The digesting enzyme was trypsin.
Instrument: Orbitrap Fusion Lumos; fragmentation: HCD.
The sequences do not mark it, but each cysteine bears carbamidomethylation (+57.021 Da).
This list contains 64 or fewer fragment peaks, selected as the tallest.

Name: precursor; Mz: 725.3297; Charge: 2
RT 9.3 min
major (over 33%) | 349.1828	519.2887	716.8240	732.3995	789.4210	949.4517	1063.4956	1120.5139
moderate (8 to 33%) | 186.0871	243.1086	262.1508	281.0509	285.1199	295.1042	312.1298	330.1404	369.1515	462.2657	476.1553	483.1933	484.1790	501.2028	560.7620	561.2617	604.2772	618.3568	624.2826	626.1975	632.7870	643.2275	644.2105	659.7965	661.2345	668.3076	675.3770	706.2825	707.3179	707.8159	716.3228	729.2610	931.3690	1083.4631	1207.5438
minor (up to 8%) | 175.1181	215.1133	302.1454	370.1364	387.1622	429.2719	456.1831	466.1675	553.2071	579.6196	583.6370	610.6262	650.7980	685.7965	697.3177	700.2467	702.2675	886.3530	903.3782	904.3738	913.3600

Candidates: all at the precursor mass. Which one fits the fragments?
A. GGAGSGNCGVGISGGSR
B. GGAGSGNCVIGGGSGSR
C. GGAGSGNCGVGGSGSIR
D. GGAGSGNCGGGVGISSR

D, peptide GGAGSGNCGGGVGISSR. The b and y ions that match come to 18 for A, 17 for B, 19 for C and 24 for D.

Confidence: 0.99
Ions assigned: 175.1181 y1; 186.0871 b3; 215.1133 a4; 243.1086 b4; 262.1508 y2; 302.1454 a5; 312.1298 b5-H2O; 330.1404 b5; 349.1828 y3; 369.1515 b6-H2O; 387.1622 b6; 462.2657 y4; 483.1933 b7-H2O; 484.1790 b7-NH3; 501.2028 b7; 519.2887 y5; 560.7620 y12++; 561.2617 y12++ 13C; 604.2772 y13++; 618.3568 y6; 632.7870 y14++; 643.2275 b8-H2O; 644.2105 b8-NH3; 659.7965 y15-NH3++; 661.2345 b8; 668.3076 y15++; 675.3770 y7; 700.2467 b9-H2O; 716.3228 prec-H2O++; 732.3995 y8; 789.4210 y9; 903.3782 a12; 904.3738 a12 13C; 913.3600 b12-H2O; 931.3690 b12; 949.4517 y10; 1063.4956 y11; 1083.4631 b14-H2O; 1120.5139 y12; 1207.5438 y13